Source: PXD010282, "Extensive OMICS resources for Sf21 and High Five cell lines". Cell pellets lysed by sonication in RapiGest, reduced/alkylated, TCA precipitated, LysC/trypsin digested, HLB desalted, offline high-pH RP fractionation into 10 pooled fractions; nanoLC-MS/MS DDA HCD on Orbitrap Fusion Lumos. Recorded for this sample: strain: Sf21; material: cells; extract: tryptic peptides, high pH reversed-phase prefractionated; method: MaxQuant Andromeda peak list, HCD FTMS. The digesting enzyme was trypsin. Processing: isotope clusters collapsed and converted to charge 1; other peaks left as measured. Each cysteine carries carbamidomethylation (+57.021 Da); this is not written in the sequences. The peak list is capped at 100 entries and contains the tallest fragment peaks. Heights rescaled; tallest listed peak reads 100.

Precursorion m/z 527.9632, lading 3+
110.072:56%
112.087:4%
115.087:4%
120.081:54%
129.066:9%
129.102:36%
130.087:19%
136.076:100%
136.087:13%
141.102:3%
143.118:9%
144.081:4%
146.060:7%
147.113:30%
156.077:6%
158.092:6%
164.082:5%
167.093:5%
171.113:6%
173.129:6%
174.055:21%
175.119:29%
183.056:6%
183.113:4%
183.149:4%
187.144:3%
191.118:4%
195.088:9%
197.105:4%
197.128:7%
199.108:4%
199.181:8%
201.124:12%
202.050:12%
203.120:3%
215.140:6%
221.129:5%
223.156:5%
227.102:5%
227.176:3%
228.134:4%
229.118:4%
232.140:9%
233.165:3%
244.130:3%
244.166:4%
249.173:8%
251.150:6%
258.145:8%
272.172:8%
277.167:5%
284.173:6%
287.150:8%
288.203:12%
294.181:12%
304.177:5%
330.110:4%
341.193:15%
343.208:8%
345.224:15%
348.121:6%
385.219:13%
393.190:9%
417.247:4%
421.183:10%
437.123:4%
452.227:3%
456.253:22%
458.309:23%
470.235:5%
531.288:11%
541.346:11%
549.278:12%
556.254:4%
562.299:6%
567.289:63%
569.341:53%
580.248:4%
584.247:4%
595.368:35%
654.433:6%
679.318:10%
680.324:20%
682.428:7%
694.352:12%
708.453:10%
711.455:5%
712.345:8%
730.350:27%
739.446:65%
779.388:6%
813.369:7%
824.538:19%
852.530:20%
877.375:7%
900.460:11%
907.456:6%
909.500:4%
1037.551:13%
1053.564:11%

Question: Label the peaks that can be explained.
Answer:
H immonium 110.072
R-NH3 immonium 112.087
y1-H2O 129.102
y1-NH3 130.087
Y immonium 136.076
int LG-CO 143.118
y1 147.113
int GH-CO 167.093
int LG 171.113
int GH 195.088
int PE-CO 199.108
int LL-CO 199.181
int ID-CO 201.124
int PE 227.102
int LL 227.176
int ID 229.118
y2 284.173
y3 341.193
b3 385.219
int PEGH 421.183
y4-H2O 452.227
b4 456.253
y4 470.235
a5 541.346
y5-H2O 549.278
y5 567.289
b5 569.341
a6 654.433
b6 682.428
a7 711.455
y6-H2O 712.345
y6 730.350
b7 739.446
a8 824.538
b8 852.530
y8 900.460

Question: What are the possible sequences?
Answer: RIDALLGIYPEGHK
Conf.: 99%

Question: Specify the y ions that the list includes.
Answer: y1, y2, y3, y4, y5, y6 and y8.

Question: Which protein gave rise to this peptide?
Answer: NADH dehydrogenase [ubiquinone] flavoprotein 2, mitochondrial (LOC118272875, A0A2H1VT59, Spodoptera frugiperda), residues 55 to 68.